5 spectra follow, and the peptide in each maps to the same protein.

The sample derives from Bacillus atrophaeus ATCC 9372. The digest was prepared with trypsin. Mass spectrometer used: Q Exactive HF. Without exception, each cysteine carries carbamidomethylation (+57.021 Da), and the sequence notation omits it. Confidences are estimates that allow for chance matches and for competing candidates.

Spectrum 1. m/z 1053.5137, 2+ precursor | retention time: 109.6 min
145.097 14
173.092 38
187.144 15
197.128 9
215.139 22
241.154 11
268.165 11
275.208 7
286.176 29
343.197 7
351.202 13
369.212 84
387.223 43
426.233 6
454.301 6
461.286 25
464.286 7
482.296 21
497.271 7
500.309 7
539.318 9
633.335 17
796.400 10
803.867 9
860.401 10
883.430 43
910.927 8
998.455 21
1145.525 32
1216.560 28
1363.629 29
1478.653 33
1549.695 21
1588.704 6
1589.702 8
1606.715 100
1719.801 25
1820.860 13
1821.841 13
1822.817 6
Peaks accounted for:
275.208,y2
461.286,y3
633.335,y5
796.400,y6
883.430,y7
998.455,y8
1145.525,y9
1216.560,y10
1363.629,y11
1478.653,y12
1549.695,y13
1606.715,y14
803.867,y14^2+
1719.801,y15
860.401,y15^2+
1820.860,y16
910.927,y16^2+
173.092,b2
286.176,b3
387.223,b4
500.309,b5
1588.704,y14-H2O
1589.702,y14-NH3
268.165,b3-H2O
369.212,b4-H2O
482.296,b5-H2O
539.318,b6-H2O
145.097,a2
187.144,int LT-CO
197.128,int LT-H2O
215.139,int LT
343.197,int TIGA
Shortlist:
  TALTIGADFAFDSYGDWKK (prob. 99%)

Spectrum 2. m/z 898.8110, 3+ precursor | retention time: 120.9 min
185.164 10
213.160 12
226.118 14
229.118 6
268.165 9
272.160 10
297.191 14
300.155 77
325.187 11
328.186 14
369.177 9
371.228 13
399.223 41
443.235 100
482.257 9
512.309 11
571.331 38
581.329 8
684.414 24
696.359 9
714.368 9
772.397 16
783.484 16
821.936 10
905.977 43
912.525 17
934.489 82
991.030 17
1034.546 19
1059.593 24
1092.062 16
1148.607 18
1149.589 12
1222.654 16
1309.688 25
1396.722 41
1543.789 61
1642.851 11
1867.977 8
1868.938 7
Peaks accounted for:
443.235,y4
571.331,y5
684.414,y6
783.484,y7
912.525,y8
1059.593,y9
1222.654,y10
1309.688,y11
1396.722,y12
1543.789,y13
772.397,y13^2+
1642.851,y14
821.936,y14^2+
905.977,y16^2+
1867.977,y17
934.489,y17^2+
991.030,y18^2+
1034.546,y19^2+
1092.062,y20^2+
1148.607,y21^2+
300.155,b3
399.223,b4
512.309,b5
714.368,b7
696.359,b7-H2O
272.160,a3
371.228,a4
185.164,int IV-CO
213.160,int IV
226.118,int GPA
229.118,int DI
268.165,int IGP
325.187,int GPAV
328.186,int DIV
Shortlist:
  ADIVLDSIGPAVFSSYFEVLKPNGR (prob. 99%)

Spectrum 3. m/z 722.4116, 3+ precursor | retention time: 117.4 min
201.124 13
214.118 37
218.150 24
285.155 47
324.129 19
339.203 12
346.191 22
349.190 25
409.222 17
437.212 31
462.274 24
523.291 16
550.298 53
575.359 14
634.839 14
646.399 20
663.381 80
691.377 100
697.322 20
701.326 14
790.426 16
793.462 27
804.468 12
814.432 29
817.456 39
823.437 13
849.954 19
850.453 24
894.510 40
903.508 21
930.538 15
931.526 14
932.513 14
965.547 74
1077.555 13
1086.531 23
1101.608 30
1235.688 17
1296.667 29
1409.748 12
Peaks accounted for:
218.150,y2
349.190,y3
462.274,y4
575.359,y5
646.399,y6
793.462,y7
894.510,y8
965.547,y9
1235.688,y13
324.129,b3
437.212,b4
550.298,b5
663.381,b6
817.456,b8
930.538,b9
1101.608,b12
201.124,y2-NH3
409.222,a4
214.118,int GGV
285.155,int GIGG
Shortlist:
  GEHIIIPGIGGGVATFALLMAK (prob. 99%)

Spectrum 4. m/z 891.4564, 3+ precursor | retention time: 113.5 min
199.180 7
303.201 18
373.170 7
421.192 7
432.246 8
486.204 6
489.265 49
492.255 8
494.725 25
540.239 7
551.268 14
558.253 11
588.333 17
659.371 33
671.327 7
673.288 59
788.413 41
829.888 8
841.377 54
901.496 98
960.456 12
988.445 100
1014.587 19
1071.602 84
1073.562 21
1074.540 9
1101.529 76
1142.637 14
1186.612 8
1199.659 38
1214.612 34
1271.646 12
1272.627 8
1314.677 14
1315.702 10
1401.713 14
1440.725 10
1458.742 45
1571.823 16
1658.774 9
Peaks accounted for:
303.201,y3
432.246,y4
489.265,y5
588.333,y6
659.371,y7
788.413,y8
901.496,y9
1014.587,y10
1071.602,y11
1142.637,y12
1199.659,y13
1314.677,y14
1401.713,y15
1458.742,y16
1571.823,y17
673.288,b6
841.377,b8
421.192,b8^2+
988.445,b9
494.725,b9^2+
1101.529,b10
551.268,b10^2+
1214.612,b11
1658.774,b17
829.888,b17^2+
1440.725,y16-H2O
671.327,b13-NH3^2+
960.456,a9
1186.612,a11
373.170,int LGSD
Shortlist:
  ARSENDPAFILGSDGAGIIEAVGEGVK (prob. 99%)

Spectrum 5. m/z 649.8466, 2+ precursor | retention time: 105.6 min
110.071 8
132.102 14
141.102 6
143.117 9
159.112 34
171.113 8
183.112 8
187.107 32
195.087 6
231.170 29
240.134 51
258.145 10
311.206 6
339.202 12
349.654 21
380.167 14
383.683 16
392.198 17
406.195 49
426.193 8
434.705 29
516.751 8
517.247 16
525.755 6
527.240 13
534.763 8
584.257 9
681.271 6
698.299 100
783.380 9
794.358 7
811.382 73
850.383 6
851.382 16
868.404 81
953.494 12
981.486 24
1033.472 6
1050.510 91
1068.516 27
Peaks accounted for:
132.102,y1
231.170,y2
195.087,b2
380.167,b4
527.240,b5
584.257,b6
698.299,b7
349.654,b7^2+
811.382,b8
406.195,b8^2+
868.404,b9
434.705,b9^2+
981.486,b10
1068.516,b11
534.763,b11^2+
681.271,b7-NH3
794.358,b8-NH3
851.382,b9-NH3
426.193,b9-NH3^2+
1050.510,b11-H2O
525.755,b11-H2O^2+
953.494,a10
143.117,int IG-CO
159.112,int SV-CO
171.113,int IG
187.107,int SV
240.134,int GLS-H2O
258.145,int GLS
110.071,immonium H
Shortlist:
  HGGQFGNIGLSVI (prob. 99%)

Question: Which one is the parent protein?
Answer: Oxidoreductase (BATR1942_07305, A0ABN3Z8R7).

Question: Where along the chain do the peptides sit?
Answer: ARSENDPAFILGSDGAGIIEAVGEGVK (49-75), GEHIIIPGIGGGVATFALLMAK (158-179), TALTIGADFAFDSYGDWKK (197-215), ADIVLDSIGPAVFSSYFEVLKPNGR (222-246), HGGQFGNIGLSVI (317-329).

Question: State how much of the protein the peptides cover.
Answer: Sequence coverage: 106/329 residues, 32%.